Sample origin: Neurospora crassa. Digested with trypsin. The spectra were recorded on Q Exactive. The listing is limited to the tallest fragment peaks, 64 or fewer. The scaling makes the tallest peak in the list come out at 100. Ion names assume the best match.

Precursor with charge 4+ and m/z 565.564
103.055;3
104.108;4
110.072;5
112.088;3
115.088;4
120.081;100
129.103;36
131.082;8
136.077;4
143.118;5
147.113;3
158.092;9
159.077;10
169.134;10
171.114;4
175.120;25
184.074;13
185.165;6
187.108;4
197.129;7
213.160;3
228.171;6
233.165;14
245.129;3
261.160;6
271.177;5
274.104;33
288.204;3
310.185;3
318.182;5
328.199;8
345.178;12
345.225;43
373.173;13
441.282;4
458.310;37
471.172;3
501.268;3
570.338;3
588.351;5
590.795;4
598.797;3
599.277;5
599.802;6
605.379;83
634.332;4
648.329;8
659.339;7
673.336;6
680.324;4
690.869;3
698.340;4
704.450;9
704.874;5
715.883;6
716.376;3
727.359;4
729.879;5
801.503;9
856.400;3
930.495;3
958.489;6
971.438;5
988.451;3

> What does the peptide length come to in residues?
It has 20 residues.

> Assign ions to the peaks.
[(175.12, "y1 +R"), (288.20, "y2 +L"), (345.23, "y3 +G"), (458.31, "y4 +L"), (605.38, "y5 +F"), (704.45, "y6 +V"), (801.50, "y7 +P"), (159.08, "b2 +TG"), (274.10, "b3 +D"), (373.17, "b4 +V"), (501.27, "b5 +K"), (727.36, "b7 +PE"), (856.40, "b8 +E"), (971.44, "b9 +D"), (599.80, "b11²⁺ +KV"), (729.88, "b13²⁺ +IF"), (158.09, "y1-NH3"), (271.18, "y2-NH3"), (328.20, "y3-NH3"), (441.28, "y4-NH3"), (588.35, "y5-NH3"), (590.80, "b11-H2O²⁺"), (131.08, "a2"), (345.18, "a4"), (143.12, "int. LG-CO"), (169.13, "int. PV-CO"), (171.11, "int. LG"), (185.17, "int. VI-CO"), (197.13, "int. PV"), (213.16, "int. VI"), (228.17, "int. VK"), (233.17, "int. IF-CO"), (245.13, "int. FP"), (261.16, "int. IF"), (318.18, "int. FLG"), (471.17, "int. PEED"), (698.34, "int. PEEDKV"), (112.09, "imm R-NH3"), (120.08, "imm F")]

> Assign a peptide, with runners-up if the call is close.
* TGDVKPEEDKVIFPVFLGLR, probability 99%

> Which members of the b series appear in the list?
b2, b3, b4, b5, b7, b8, b9, b11 and b13.

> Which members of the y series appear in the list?
y1, y2, y3, y4, y5, y6 and y7.